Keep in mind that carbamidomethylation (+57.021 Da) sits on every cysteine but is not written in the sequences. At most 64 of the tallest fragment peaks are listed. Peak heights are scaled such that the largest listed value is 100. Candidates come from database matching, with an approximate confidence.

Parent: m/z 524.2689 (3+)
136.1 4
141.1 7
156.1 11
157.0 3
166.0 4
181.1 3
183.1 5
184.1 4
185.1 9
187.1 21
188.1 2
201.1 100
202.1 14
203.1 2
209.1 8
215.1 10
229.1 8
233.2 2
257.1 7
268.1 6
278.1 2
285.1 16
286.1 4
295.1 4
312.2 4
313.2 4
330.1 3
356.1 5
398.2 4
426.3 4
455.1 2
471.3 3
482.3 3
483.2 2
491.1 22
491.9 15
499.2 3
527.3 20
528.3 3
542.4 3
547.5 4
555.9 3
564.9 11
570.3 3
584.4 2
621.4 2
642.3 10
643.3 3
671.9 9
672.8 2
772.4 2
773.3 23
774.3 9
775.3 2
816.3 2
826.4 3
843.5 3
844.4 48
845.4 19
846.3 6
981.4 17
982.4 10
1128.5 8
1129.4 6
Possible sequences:
- DITLFHAMDTLQR[Label:13C(6)15N(4)], 0.99
Formula: C62[13C]6H109N15[15N]4O21S
Theoretical neutral mass: 1569.7849 Da
Intensity explained: 63%
Bonds covered: 11 of 12
Residues whose order the peaks leave open: D1-I2
Fragment ions: 201.1 is a2, 844.4 is y7, 773.3 is y6, 491.1 is y8^2, 527.3 is y4, 845.4 is y7 iso1, 981.4 is y8, 564.9 is y9^2, 982.4 is y8 iso1, 642.3 is y5, 185.1 is y1, 671.9 is y11^2, 774.3 is y6 iso1, 1128.5 is y9, 229.1 is b2, 1129.4 is y9 iso1, 313.2 is y2, 426.3 is y3, 295.1 is y2-H2O, 312.2 is b3-H2O, 528.3 is y4 iso1, 643.3 is y5 iso1, 330.1 is b3, 826.4 is y7-H2O

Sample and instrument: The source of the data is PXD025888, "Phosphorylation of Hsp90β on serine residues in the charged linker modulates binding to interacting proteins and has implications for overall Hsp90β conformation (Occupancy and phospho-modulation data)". The specimen is from Homo sapiens. Instrument: Orbitrap Fusion. Low-resolution MS/MS; allow 0.5 m/z on fragment masses.